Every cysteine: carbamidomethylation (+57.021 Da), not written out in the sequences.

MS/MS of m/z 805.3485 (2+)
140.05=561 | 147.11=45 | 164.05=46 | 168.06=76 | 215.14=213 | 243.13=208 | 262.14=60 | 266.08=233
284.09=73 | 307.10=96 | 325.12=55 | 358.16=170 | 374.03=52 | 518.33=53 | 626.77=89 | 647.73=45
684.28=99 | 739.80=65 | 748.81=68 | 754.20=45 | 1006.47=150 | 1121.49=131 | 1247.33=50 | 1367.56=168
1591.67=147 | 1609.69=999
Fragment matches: 147.11 y(1) | 262.14 y(2) | 518.33 y(4) | 1006.47 y(8) | 1121.49 y(9) | 626.77 y(10)^2 | 1367.56 y(11) | 684.28 y(11)^2 | 748.81 y(12)^2 | 243.13 b(2) | 358.16 b(3) | 739.80 y(12)-H2O^2 | 215.14 a(2) | 1609.69 precursor
Assignment: IEDMDEDEDKKDK
Match confidence: 0.99
Molecular formula: C64H104N16O30S
Theoretical neutral mass: 1608.6825 Da
Bonds covered: 8 of 12
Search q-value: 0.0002
Order not shown by the fragments: E6-D9

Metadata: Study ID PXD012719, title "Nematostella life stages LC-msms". Derived from Nematostella vectensis. Proteins were digested with trypsin. Mass spectrometer used: Q Exactive. Where isotope peaks gave a fragment's charge, it was converted to its singly charged m/z.